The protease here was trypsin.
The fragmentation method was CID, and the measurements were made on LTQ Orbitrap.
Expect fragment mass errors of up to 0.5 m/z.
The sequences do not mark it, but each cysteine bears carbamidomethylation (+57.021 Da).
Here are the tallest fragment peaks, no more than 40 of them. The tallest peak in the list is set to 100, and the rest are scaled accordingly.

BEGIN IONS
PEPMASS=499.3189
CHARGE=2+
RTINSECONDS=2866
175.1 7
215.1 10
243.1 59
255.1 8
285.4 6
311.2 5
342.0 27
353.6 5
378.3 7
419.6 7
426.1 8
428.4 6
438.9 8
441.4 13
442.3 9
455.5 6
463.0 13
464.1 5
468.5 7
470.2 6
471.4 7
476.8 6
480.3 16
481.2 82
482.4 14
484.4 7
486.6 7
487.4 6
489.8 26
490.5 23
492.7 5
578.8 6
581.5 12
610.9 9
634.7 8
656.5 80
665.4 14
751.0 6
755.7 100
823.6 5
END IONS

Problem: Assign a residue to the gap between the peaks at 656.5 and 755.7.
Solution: The distance between the peaks is 99.2, which fits the residue mass of valine (V), 99.1.

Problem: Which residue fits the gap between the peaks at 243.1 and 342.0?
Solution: Delta = 98.9; match: valine (V) (residue mass 99.1).

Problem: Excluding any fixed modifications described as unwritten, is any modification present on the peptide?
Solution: None.

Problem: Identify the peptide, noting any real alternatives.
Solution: IEVPLISVK
Match probability: 99%
Next best: n/a

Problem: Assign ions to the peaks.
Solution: y7 at 755.7 | y6 at 656.5 | b2 at 243.1 | b3 at 342.0 | prec-H2O^2+ at 490.5 | b6 at 665.4 | a2 at 215.1 | y7^2+ at 378.3 | y4-H2O at 428.4 | a8 at 823.6

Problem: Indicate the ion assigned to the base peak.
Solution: m/z 755.7 is due to y7, that is, the last 7 residues (VPLISVK), charge 1+.

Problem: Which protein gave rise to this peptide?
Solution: Uncharacterized protein (Tb11.02.0980, Q386G2), residues 18 to 26.

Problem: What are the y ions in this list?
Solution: y6 and y7.

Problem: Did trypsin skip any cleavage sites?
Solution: No.